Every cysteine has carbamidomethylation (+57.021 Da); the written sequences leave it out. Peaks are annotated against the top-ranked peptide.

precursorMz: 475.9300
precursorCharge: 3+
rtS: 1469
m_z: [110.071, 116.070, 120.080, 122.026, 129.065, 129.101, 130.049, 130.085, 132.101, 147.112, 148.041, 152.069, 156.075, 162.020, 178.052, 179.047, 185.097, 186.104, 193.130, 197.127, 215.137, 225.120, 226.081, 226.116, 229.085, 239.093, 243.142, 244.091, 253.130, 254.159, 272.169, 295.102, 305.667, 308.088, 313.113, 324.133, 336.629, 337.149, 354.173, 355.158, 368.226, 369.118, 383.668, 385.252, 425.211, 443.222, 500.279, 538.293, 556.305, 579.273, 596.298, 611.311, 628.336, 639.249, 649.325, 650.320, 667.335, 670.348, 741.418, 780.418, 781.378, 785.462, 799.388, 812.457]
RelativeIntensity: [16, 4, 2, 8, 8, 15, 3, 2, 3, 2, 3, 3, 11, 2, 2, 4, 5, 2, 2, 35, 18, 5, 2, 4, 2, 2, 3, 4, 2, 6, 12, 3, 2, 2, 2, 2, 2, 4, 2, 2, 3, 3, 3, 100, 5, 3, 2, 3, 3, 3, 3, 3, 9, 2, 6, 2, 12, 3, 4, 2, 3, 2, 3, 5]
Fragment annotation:
y1: 132.10
y3: 385.25
y3 2+: 193.13
y4: 500.28
y5: 628.34
y6: 741.42
y7: 812.46
y3-NH3: 368.23
y5-NH3: 611.31
y5-H2O 2+: 305.67
b2-H2O: 225.12
b5-H2O: 596.30
b6-H2O: 667.34
b7-H2O: 780.42
a2: 215.14
internal EN-H2O: 226.08
internal NK: 243.14
internal EN: 244.09
internal PR: 254.16
internal ENKA: 443.22
ID: EIENKAIQDPRL
Confidence: 0.99
Close rivals: n/a
PTMs: none
Precursor mass error: +4.1 ppm
Share of listed intensity explained: 48%
From protein: Polymeric immunoglobulin receptor (PIGR, P01833)

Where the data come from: Origin (species): Homo sapiens. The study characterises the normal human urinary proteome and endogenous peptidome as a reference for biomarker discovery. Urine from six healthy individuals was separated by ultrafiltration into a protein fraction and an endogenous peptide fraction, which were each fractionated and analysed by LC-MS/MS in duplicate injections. Sample conditions: material: urine; clinical group: healthy; extract: endogenous peptide fraction (ultrafiltrate); fraction: fraction 7-9; method: LC-MS/MS, Q Exactive. Fragment ions were generated by HCD.